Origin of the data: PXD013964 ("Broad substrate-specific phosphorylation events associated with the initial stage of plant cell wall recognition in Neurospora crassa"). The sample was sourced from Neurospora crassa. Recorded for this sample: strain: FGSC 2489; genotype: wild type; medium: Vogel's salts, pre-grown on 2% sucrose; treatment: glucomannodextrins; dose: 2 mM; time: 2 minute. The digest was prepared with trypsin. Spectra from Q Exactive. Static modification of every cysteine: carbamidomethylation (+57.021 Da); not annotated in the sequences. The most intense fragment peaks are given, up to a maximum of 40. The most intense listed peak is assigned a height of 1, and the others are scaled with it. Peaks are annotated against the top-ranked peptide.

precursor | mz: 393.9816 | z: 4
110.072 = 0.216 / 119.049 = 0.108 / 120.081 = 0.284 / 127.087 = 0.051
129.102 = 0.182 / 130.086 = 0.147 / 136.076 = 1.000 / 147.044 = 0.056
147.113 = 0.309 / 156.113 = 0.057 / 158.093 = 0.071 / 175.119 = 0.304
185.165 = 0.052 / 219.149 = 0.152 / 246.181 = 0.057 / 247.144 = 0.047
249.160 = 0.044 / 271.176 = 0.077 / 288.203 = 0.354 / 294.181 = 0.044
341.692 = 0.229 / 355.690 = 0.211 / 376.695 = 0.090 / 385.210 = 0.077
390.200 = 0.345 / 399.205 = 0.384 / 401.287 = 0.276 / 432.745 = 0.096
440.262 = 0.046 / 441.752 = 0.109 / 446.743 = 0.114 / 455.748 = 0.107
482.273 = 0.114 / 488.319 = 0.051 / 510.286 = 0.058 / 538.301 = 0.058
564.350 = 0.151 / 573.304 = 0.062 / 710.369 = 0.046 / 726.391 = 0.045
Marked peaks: y1 = 175.12, y2 = 288.20, y3 = 401.29, y4 = 564.35, b6 = 710.37, b6^2 = 355.69, b7^2 = 399.21, b8^2 = 455.75, y1-NH3 = 158.09, y2-NH3 = 271.18, b7-H2O^2 = 390.20, b8-H2O^2 = 446.74, imm. H = 110.07, imm. Y = 136.08
Leading candidate: YGRPVHSLVYLLR (99%)
Elemental formula: C74H117N21O17; Calculated mass: 1571.8936 Da; Precursor mass error: +2.3 ppm; Bond coverage: 7 of 12; Source protein: Multifunctional protein pyr-3 (pyr-3, Q7S8A6); Organism: Neurospora crassa